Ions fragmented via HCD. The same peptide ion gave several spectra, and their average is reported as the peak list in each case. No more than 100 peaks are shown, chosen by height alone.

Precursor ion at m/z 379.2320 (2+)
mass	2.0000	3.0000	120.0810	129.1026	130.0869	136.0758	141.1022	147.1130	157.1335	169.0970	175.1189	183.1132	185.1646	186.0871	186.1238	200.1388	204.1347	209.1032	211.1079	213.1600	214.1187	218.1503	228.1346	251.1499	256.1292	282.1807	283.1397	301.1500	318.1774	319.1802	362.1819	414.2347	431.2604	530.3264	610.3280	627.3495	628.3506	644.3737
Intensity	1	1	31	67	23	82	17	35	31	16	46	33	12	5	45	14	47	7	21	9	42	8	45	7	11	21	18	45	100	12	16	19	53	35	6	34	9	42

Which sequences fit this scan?
INVINGK - 0.99

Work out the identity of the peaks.
129.1026	y1-H2O
130.0869	y1-NH3
147.1130	y1
185.1646	VI-CO internal
186.1238	y2-H2O
200.1388	a2
204.1347	y2
211.1079	b2-NH3
213.1600	VI internal
214.1187	NV internal
228.1346	b2
301.1500	y3-NH3
318.1774	y3
319.1802	y3 isotope
414.2347	y4-NH3
431.2604	y4
530.3264	y5
627.3495	y6-NH3
628.3506	y6-NH3 isotope
644.3737	y6

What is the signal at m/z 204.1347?
m/z 204.1347 = y2; the last 2 residues (GK), charge 1+.